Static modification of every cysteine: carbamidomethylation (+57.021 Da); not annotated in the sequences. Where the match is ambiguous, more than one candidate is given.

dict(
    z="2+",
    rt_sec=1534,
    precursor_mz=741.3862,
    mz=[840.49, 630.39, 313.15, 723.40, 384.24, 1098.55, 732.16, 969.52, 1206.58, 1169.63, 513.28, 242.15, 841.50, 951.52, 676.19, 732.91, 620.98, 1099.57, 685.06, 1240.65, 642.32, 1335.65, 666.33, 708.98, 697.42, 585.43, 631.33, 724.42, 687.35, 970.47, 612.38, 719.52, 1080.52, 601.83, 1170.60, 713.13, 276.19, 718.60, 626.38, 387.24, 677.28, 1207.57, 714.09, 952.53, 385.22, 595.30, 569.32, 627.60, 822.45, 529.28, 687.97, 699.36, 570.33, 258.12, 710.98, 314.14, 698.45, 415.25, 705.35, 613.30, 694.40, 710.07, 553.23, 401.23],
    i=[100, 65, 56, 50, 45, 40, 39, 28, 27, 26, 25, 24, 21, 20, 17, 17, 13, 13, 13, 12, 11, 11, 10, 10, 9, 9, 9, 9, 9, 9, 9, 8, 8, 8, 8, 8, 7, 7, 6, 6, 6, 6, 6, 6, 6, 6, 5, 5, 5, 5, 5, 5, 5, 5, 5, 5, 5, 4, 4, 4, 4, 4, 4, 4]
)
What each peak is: 276.19 is y2 +EK, 630.39 is y5 +PKE, 840.49 is y7 +PL, 969.52 is y8 +E, 1098.55 is y9 +E, 1169.63 is y10 +A, 585.43 is y10^2, 1240.65 is y11 +A, 620.98 is y11^2, 685.06 is y12^2 +Q, 242.15 is b2 +[Acetyl]-AQ, 313.15 is b3 +A, 384.24 is b4 +A, 513.28 is b5 +E, 642.32 is b6 +E, 1206.58 is b11, 1335.65 is b12 +E, 258.12 is y2-H2O, 387.24 is y3-H2O, 612.38 is y5-H2O, 822.45 is y7-H2O, 951.52 is y8-H2O, 1080.52 is y9-H2O, 732.16 is prec-H2O^2, 385.22 is b4 isotope, 631.33 is y5 isotope, 841.50 is y7 isotope, 970.47 is y8 isotope, 1099.57 is y9 isotope, 1170.60 is y10 isotope, 1207.57 is b11 isotope
Sequence: [Acetyl]-AQAAEEPLPKEEK (confidence 0.90)
PTMs: acetylation on the N-terminus
Precursor mass error: +11.4 ppm
Share of listed intensity explained: 72%
Backbone bonds with an ion: 9 of 12
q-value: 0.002
Precursor neutral mass: 1480.758 Da

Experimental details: Spectra were acquired by CID fragmentation; the instrument was Orbitrap Fusion ETD. Fragment m/z values are accurate only to about 0.5. Sample: chemically synthesised peptides.